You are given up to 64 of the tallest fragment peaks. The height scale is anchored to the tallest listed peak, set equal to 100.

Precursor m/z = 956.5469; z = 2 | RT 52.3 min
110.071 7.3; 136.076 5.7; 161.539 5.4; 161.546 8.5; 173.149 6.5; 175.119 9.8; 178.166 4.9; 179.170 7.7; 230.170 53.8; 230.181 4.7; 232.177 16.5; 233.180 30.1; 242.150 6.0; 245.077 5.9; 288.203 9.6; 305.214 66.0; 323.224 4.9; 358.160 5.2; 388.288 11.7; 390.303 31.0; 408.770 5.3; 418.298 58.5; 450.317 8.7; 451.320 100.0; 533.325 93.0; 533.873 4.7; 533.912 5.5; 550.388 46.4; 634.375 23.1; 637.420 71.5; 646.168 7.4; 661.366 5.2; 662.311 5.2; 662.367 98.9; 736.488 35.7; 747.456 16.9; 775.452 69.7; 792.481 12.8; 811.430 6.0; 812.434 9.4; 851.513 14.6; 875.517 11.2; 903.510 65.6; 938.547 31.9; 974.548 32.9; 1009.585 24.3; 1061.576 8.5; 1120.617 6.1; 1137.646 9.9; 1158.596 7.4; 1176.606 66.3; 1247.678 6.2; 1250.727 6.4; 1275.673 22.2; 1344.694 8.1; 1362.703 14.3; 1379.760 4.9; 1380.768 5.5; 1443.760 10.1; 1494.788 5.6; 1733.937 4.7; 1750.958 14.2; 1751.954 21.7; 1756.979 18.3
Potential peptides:
* [TMTpro]-LDELQASDVSVK[TMTpro], near certain, 99%
Formula: C71[13C]14H144N16[15N]4O28
Theoretical neutral mass: 1911.0810 Da
Share of listed intensity explained: 78%
Backbone bonds with an ion: 11 of 11
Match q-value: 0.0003
From protein: Nucleoprotein TPR (TPR, P12270)
Neutral mass: 1911.079 Da
Stretches of unproven order: none
What each peak is: int. LQ = 242.15, int. DE = 245.08, cleaved tag = 305.21, int. DEL = 358.16, a(1) = 390.30, b(1) = 418.30, y(1) = 451.32, b(2) = 533.33, y(2) = 550.39, a(3) = 634.38, y(3) = 637.42, b(3) = 662.37, y(4) = 736.49, a(4) = 747.46, b(4) = 775.45, y(5) = 851.51, a(5) = 875.52, b(5) = 903.51, y(6) = 938.55, b(6) = 974.55, y(7) = 1009.59, b(7) = 1061.58, y(8)-NH3 = 1120.62, y(8) = 1137.65, b(8)-H2O = 1158.60, b(8) = 1176.61, a(9) = 1247.68, y(9) = 1250.73, b(9) = 1275.67, b(10)-H2O = 1344.69, b(10) = 1362.70, y(10) = 1379.76, y(10) M+1 = 1380.77, b(11)-H2O = 1443.76, y(11) = 1494.79

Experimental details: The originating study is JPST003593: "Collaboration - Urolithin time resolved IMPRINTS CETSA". The specimen is from Homo sapiens. Sample conditions: strain: HEK293; material: cells; fraction: 8. Enzyme: trypsin. Mass spectrometer Q Exactive, fragmentation HCD.